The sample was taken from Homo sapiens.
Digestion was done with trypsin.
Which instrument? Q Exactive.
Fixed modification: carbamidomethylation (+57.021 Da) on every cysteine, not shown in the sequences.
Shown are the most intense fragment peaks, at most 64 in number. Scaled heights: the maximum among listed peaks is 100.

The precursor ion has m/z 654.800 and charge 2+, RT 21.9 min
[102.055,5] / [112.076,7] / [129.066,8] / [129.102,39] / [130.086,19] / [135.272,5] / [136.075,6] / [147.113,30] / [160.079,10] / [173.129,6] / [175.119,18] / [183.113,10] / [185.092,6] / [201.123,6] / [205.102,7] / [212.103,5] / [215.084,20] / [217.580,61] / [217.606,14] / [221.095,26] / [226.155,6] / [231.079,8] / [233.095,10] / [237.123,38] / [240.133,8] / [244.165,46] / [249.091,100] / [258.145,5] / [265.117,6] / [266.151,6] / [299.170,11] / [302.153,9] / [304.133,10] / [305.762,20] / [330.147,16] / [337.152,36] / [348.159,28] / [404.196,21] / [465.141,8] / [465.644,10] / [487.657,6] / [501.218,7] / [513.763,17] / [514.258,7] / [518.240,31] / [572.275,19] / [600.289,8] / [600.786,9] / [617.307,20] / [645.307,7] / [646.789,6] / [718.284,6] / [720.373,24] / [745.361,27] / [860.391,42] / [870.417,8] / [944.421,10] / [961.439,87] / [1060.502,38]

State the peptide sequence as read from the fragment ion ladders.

For the precursor at m/z 654.800 in charge state 2+, the neutral mass is 1307.585 Da.

y ladder, starting at 19.018 for water plus a proton, read from the C-terminus:
y1 147.113: +128.095 = K
y2 244.165: +97.052 = P
y3 404.196: +160.031 = C(+57.02)
y4 518.240: +114.044 = N
y5 617.307: +99.067 = V
y6 745.361: +128.054 = Q
y7 860.391: +115.030 = D
y8 961.439: +101.048 = T
y9 1060.502: +99.063 = V
Subtract the last y ion from the whole peptide (MH+): 248.09 = a mass that would fit M(+15.99) + T

b series read N-terminus first; origin at a proton (1.007):
b2 249.091: +248.084 = a mass that would fit M(+15.99) + T
b3 348.159: +99.068 = V

Partial sequence: (248.084 Da)VTDQVNCPK.

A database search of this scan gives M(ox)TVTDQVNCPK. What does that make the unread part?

248.084 Da is M(ox)T, whose residues add up to 248.083.
Calculated mass 1307.585 Da; observed 1307.585 Da.

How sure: very strong, 99%
Interpreted peaks: b2 (249.091), y8 (961.439), y2 (244.165), y7 (860.391), y1-H2O (129.102), y9 (1060.502), y4 (518.240), y1 (147.113), b3 (348.159), y6 (745.361), a2 (221.095), y3 (404.196), y5 (617.307), y10-H2O 2+ (572.275), y1-NH3 (130.086), b3-H2O (330.147), int TV-H2O (183.113), y8-NH3 (944.421), b2-H2O (231.079), b2-CH4SO (185.092), y2-H2O (226.155), int TV (201.123), int TV-CO (173.129)